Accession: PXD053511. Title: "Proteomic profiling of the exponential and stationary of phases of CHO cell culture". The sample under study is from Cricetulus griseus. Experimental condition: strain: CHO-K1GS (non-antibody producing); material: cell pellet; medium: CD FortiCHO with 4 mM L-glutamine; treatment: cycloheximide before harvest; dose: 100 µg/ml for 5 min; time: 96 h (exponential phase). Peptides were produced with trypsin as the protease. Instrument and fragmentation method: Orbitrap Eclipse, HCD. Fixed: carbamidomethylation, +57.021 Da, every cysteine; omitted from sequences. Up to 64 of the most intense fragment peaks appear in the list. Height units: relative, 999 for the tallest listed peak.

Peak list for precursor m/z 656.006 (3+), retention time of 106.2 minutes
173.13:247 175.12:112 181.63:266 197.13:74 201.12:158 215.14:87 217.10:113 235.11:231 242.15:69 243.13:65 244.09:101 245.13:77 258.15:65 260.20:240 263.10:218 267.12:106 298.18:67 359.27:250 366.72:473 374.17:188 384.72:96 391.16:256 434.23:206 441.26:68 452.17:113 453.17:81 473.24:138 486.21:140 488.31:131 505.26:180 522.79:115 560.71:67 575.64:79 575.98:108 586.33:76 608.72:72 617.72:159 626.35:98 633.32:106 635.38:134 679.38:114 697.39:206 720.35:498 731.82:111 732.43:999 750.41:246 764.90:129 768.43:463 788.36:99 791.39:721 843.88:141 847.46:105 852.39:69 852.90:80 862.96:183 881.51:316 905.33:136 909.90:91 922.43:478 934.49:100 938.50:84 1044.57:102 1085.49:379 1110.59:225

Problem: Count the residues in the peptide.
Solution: It has 20 residues.

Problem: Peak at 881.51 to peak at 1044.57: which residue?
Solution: Gap: 163.06 | Match: tyrosine (Y) | Residue mass: 163.06

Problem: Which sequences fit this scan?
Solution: SPISVAAAAIYMASQASAEK, very strong

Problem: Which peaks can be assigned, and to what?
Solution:
internal-VAA	242.15
y(2)-H2O	258.15
b(3)	298.18
y(4)	434.23
y(5)	505.26
b(7)	626.35
y(6)	633.32
b(8)-H2O	679.38
b(8)	697.39
y(7)	720.35
b(9)-H2O	750.41
b(9)	768.43
y(8)	791.39
b(10)	881.51
y(9)	922.43
b(11)	1044.57
y(10)	1085.49

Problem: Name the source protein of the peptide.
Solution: Transcription initiation factor IIB (A0A8C2MXD7), residues 296 to 315; it is shared, with other genes numbering 4.

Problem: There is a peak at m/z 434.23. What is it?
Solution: The ion at m/z 434.23 is y(4), corresponding to the last 4 residues (SAEK), charge 1+.